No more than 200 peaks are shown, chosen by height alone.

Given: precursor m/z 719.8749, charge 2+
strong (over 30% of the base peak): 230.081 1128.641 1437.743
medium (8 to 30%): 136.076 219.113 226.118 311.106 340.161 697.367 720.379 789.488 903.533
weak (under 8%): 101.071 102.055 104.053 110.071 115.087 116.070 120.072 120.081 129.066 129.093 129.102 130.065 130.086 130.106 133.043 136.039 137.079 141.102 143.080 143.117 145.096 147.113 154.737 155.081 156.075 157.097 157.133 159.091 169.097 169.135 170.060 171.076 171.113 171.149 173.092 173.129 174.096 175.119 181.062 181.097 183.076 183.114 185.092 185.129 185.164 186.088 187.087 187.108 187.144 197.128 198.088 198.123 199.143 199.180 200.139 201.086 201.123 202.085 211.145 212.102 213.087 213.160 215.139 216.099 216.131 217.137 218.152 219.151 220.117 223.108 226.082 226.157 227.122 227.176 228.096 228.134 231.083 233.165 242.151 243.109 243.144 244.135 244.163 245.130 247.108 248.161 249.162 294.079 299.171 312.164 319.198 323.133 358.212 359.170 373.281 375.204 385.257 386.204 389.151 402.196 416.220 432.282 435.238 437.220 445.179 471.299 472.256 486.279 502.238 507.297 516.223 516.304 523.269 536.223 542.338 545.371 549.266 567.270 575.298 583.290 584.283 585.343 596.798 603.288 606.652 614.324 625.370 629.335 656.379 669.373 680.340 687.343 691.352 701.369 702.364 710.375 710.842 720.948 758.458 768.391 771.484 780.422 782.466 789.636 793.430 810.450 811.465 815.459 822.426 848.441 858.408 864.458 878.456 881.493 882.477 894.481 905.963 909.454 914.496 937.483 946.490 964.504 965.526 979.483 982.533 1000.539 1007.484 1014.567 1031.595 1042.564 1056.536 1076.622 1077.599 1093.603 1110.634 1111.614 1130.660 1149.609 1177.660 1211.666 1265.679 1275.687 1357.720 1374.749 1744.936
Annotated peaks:
1128.641  y10
136.076  imm Y
311.106  b2
789.488  y7
903.533  y8
226.118  int(PQ)
340.161  int(PQN)
697.367  int(PQNPFI)
120.081  imm F
129.102  y1-H2O
319.198  y3
1111.614  y10-NH3
248.161  y2
432.282  y4
147.113  y1
247.108  b2-CH4SO
173.092  int(AT)
1110.634  y10-H2O
358.212  int(PFI)
130.086  y1-NH3
1031.595  y9
584.283  int(PQNPF)
198.123  int(PQ-CO)
472.256  int(NPFI)
1275.687  y11
545.371  y5
145.096  int(AT-CO)
101.071  imm Q
199.180  int(II-CO)
1014.567  y9-NH3
542.338  int(PFIIA)
243.109  int(QN)
227.176  int(II)
137.079  imm Y 13C
245.130  int(PF)
157.133  int(IA-CO)
155.081  int(AT-H2O)
185.129  int(IA)
471.299  int(PFII)
359.170  int(NPF)
227.122  int(PQ) 13C
212.102  int(NP)
249.162  y2 13C
507.297  y9-H2O^2
536.223  b4
771.484  y7-H2O
629.335  y11-H2O^2
104.053  imm M
130.106  y1-H2O 13C
174.096  int(AT) 13C
Putative IDs: {"YM(ox)PQNPFIIATK": 0.99}
Modified residues: oxidation on M2
Chemical formula: C67H103N15O18S
Mass error: +1.8 ppm
Matched intensity: 50%
Bonds covered: 10 of 11
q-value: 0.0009
Taxon: Arabidopsis thaliana
Order taken from the database: P6-F7

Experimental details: The origin of the sample is Arabidopsis thaliana. Sample conditions: strain: Col-0; material: root; treatment: biotin 150 µM, 1 h; extract: streptavidin pull-down of biotinylated proteins. Protein digestion was performed with trypsin. For these measurements the instrument was Q Exactive HF. Multiply charged fragments may be listed at their singly charged m/z, since the data were charge-deconvoluted.